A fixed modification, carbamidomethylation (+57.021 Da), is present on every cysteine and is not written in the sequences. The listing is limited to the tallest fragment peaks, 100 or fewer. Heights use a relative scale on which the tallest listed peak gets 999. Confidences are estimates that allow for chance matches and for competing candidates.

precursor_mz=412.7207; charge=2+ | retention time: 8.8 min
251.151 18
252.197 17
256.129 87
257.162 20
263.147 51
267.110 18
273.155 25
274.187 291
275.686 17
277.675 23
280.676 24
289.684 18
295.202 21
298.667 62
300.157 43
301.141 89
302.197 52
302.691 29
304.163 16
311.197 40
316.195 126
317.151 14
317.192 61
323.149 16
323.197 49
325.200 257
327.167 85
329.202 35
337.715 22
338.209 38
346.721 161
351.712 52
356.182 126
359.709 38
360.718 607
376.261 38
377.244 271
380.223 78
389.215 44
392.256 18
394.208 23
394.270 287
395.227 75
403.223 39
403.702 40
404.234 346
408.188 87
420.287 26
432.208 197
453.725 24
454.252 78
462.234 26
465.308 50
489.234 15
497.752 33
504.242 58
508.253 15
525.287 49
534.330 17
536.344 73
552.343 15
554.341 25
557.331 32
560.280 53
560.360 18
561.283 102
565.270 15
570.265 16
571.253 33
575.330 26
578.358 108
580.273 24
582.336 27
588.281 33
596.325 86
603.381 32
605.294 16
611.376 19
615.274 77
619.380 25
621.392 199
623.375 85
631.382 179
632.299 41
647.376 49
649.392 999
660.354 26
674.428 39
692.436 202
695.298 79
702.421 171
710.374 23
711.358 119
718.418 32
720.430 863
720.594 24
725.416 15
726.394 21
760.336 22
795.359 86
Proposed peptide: LDAAHAAR
Match probability: 55%
Not ruled out: none in contention
Precursor neutral mass: 823.427 Da
Fragment annotation: 263.147 y5++ | 298.667 y6++ | 300.157 b3+ | 317.192 y3+ | 356.182 y7++ | 454.252 y4+ | 508.253 b5+ | 525.287 y5+ | 561.283 b6-H2O+ | 596.325 y6+ | 711.358 y7+

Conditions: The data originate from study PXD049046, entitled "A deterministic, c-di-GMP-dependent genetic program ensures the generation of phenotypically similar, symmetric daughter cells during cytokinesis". Sample species: Myxococcus xanthus. Experimental condition: material: cells; treatment: biotin 100 µM and cephalexin 35 µg/ml; time: 4 h; medium: 1% CTT liquid medium; extract: streptavidin enrichment of biotinylated proteins, on-bead tryptic digest. The proteins had been digested by trypsin. Recorded with HCD fragmentation (instrument: Orbitrap Exploris 480).